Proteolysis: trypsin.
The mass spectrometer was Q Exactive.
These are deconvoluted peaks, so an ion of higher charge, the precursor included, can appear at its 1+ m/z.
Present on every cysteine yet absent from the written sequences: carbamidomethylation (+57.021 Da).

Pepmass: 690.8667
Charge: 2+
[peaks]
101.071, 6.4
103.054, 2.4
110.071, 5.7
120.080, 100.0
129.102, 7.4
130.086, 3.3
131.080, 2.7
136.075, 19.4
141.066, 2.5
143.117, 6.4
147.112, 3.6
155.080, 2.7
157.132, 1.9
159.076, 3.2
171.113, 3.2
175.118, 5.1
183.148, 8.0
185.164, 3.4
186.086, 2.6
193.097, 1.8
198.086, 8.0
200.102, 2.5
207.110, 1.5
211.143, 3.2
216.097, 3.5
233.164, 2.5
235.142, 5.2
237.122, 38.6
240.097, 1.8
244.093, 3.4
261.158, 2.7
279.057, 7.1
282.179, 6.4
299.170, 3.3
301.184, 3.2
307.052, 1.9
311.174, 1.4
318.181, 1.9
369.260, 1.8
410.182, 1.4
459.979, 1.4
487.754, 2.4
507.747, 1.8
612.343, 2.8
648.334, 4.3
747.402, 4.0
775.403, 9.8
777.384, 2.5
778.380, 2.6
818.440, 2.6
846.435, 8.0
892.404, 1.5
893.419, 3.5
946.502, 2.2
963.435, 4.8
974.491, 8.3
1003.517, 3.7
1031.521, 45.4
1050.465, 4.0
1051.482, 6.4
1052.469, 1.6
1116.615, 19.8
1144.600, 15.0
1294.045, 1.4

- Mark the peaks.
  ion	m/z
immonium Q	101.071
immonium F	120.080
immonium Y	136.075
int GL-CO	143.117
int GL	171.113
a2	185.164
int QG	186.086
int AQ	200.102
int DQ-CO	216.097
int LF-CO	233.164
y2	237.122
int DQ	244.093
int LF	261.158
int QGL	299.170
int GLF	318.181
b3	369.260
b8(2+)	487.754
b9-NH3(2+)	507.747
b5	612.343
b6	775.403
b7	846.435
a8	946.502
b8	974.491
b9	1031.521
a10	1116.615
b10	1144.600

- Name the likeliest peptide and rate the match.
  VIRDQYAQGLFA, very high, 99%